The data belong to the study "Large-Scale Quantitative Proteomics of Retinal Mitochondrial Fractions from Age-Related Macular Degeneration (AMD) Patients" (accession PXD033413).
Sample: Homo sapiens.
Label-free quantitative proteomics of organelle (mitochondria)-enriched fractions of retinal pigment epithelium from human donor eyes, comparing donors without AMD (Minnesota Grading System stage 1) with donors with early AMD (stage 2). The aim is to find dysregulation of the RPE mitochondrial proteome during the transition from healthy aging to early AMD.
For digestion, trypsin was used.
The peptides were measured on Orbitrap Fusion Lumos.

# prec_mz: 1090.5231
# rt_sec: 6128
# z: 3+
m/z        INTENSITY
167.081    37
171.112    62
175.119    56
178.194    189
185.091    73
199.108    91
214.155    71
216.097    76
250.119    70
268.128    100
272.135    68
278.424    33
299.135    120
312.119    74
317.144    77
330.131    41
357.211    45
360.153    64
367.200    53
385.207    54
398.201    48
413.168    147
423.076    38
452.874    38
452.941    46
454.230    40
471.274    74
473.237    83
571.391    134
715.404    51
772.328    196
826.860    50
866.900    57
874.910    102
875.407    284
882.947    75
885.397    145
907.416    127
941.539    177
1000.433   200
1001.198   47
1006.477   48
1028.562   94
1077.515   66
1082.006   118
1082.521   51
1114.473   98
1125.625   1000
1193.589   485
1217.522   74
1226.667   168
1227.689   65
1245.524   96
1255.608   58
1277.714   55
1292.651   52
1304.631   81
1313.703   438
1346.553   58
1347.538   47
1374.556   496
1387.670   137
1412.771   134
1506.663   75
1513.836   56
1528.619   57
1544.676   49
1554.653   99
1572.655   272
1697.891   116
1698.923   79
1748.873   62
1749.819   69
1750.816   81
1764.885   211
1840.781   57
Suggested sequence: RDPSSNDIN(+0.98)GGMEPTPSTVSTPSPSADLLGLR (very high)
PTMs: deamidation on N9
Calculated mass: 3268.5518 Da
Precursor error: -1.3 ppm
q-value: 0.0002
Protein match: AP-2 complex subunit alpha-1 (AP2A1, O95782)
Position in protein: 633-664
Organism: Homo sapiens
Observed mass: 3268.547 Da
Order not fixed by the main ion series: R1-D2, P3-D7, P14-T15, P16-T18, P24-D27, L28-L31
Peak annotations:
y1 +R: 175.119
y5: 571.391
y9: 941.539
y9^2+: 471.274
y10 +S: 1028.562
y11 +P: 1125.625
y12 +T: 1226.667
y13 +S: 1313.703
y14 +V: 1412.771
y17 +PST: 1697.891
b2 +RD: 272.135
b7: 772.328
b8 +I: 885.397
b9 +N(+0.98): 1000.433
b11 +GG: 1114.473
b12 +M: 1245.524
b13 +E: 1374.556
b15 +PT: 1572.655
b15-H2O: 1554.653
a12: 1217.522
a13: 1346.553
int. PS-H2O: 167.081
int. LG: 171.112
int. PS: 185.091
int. PT: 199.108
int. PSTV: 385.207